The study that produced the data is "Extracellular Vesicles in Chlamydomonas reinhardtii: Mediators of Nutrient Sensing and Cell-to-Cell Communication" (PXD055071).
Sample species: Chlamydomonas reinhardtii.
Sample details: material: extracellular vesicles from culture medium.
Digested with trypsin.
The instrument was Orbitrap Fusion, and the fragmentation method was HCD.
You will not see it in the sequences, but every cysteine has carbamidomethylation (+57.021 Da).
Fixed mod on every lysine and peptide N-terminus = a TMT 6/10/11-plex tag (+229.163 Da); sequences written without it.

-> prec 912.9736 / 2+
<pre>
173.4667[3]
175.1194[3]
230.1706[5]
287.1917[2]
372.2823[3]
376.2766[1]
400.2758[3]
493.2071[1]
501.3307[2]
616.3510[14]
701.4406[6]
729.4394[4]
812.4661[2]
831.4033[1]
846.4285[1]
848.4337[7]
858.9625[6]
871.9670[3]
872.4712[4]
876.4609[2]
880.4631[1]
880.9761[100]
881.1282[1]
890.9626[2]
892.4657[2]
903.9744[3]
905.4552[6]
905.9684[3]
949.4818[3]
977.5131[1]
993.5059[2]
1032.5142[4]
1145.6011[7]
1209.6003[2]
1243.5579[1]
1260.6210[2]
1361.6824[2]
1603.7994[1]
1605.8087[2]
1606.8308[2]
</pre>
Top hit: GLTDIM[+15.9949]TPLQTAM[+31.9898]R
Confidence in the match: probable, 85%
Also possible: something unlisted [unlikely, 15%]
Explained intensity: 80%
Cleavages seen: 8 of 13
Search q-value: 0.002
From protein: VWFA domain-containing protein (CHLRE_08g364300v5, A0A2K3DGS4)
Residues: 402-415
Taxon: Chlamydomonas reinhardtii
Precursor neutral mass: 1823.933 Da
Annotation: 175.1194 -> y1 +R; 848.4337 -> y7; 949.4818 -> y8 +T; 1209.6003 -> y10 +IM[+15.9949]; 287.1917 -> b1 +G; 400.2758 -> b2 +L; 501.3307 -> b3 +T; 616.3510 -> b4 +D; 729.4394 -> b5 +I; 876.4609 -> b6 +M[+15.9949]; 977.5131 -> b7 +T; 493.2071 -> y4-17; 831.4033 -> y7-17; 1032.5142 -> y9-64; 1145.6011 -> y10-64; 1260.6210 -> y11-64; 1361.6824 -> y12-64; 372.2823 -> a2; 701.4406 -> a5; 880.9761 -> precursor-64^2; 903.9744 -> precursor-18^2; 230.1706 -> cleaved tag